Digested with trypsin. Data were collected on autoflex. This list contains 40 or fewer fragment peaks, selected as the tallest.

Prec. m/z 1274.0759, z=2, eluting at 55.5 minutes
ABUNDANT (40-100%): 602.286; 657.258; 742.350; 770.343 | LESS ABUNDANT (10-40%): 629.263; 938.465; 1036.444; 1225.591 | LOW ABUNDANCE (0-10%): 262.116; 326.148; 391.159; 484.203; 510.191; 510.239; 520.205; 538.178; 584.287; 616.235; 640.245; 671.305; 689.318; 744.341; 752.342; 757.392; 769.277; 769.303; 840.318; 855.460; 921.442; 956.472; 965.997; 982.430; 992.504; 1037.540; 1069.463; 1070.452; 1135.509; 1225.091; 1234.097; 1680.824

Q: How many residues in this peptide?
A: 23 residues.

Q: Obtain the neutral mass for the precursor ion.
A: Take the m/z, subtract 1.00728, multiply what remains by 2, and you get 2546.137 Da.

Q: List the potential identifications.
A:
* FNEEHIPDSPFVVPVAS(ph)PSGDAR, probability 0.99

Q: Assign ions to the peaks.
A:
262.12	b2
391.16	b3
510.19	internal NEEH
520.21	b4
584.29	y6-H2O
602.29	y6
629.26	a5
640.25	b5-NH3
657.26	b5
671.31	y7-H3PO4
742.35	y8-H3PO4
752.34	b6-H2O
769.28	y7
770.34	b6
840.32	y8
938.47	y10-H3PO4
982.43	b8
1036.44	y10
1037.54	y11-H3PO4
1069.46	b9
1135.51	y11
1225.09	precursor-H3PO4 2+

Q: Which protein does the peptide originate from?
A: Filamin-A (FLNA, P21333), residues 2311 to 2333.